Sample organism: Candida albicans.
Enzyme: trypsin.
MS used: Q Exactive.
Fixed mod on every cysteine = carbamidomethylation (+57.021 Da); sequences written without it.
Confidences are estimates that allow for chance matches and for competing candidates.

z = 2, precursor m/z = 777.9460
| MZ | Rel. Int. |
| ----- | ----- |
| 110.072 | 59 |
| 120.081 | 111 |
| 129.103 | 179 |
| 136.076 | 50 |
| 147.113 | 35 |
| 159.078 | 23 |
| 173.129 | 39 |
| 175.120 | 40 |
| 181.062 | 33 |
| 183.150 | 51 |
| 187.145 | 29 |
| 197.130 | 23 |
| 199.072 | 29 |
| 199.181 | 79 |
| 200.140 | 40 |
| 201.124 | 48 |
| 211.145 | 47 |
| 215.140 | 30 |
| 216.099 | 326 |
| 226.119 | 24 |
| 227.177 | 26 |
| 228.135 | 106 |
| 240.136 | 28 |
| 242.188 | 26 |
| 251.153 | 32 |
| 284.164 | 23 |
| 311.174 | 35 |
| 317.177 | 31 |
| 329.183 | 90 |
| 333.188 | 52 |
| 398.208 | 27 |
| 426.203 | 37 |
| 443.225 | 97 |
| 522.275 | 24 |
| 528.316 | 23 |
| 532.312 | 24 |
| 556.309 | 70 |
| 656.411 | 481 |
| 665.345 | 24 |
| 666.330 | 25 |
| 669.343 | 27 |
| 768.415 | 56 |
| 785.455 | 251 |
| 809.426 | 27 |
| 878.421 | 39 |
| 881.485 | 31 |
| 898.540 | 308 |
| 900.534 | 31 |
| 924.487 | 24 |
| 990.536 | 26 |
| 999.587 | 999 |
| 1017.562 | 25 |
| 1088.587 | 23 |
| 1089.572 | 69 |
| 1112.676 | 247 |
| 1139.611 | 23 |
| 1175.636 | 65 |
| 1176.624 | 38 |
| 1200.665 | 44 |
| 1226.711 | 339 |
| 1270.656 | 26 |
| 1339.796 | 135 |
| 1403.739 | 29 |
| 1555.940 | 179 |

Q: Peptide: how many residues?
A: 14 amino acid residues.

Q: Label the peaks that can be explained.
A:
int. TG 159.078
y(1) 175.120
int. PL-CO 183.150
int. IT-CO 187.145
int. IT-H2O 197.130
b(2)-NH3 199.072
int. LI-CO 199.181
int. LN-CO 200.140
int. PL 211.145
int. IT 215.140
b(2) 216.099
int. LI 227.177
int. LN 228.135
b(3)-H2O 311.174
b(3) 329.183
y(3) 333.188
b(4)-NH3 426.203
b(4) 443.225
a(5) 528.316
b(5) 556.309
y(6) 656.411
y(7) 785.455
y(8) 898.540
y(9) 999.587
y(10) 1112.676
y(11) 1226.711
y(12) 1339.796

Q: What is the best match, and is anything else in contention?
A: SQLNITLEPLITGR (99%)